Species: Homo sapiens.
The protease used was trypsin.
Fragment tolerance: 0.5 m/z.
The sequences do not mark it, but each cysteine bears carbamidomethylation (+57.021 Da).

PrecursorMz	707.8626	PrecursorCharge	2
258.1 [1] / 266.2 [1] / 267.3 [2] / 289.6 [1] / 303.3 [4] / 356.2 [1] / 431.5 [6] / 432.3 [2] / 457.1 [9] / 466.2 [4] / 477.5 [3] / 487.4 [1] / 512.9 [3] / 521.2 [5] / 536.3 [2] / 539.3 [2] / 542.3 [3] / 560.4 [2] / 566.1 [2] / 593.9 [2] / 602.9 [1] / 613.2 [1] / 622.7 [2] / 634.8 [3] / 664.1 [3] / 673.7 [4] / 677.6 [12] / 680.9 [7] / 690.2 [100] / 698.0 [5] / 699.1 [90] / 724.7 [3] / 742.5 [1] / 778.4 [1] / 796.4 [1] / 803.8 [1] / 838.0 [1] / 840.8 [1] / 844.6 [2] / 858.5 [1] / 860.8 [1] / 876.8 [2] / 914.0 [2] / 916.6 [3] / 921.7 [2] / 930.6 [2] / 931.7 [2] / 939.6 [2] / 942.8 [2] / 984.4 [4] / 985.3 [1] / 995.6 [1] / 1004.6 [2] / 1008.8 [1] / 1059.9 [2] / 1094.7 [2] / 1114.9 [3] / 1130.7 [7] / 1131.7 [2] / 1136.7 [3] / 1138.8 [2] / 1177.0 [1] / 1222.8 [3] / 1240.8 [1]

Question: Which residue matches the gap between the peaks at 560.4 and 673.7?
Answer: With a residue mass of 113.1, leucine or isoleucine (L/I) matches the gap of 113.3.

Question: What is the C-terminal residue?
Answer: Arginine, symbol R.

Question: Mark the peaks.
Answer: 303.3: y2 | 431.5: y3 | 560.4: y4 | 673.7: y5 | 930.6: y7 | 1130.7: y9 | 566.1: y9++ | 984.4: b8 | 542.3: y4-H2O | 1094.7: b9-H2O | 1222.8: b10-H2O | 457.1: y7-H2O++ or a4 | 699.1: prec-H2O++ | 432.3: y3 13C | 985.3: b8 13C | 1131.7: y9 13C

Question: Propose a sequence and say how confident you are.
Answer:
1. [+42.0106]-ELAEQELEKQR | good

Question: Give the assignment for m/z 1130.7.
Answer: m/z 1130.7 is due to y9, that is, the last 9 residues (AEQELEKQR), charge 1+.

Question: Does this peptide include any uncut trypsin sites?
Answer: 1 in total, after K9.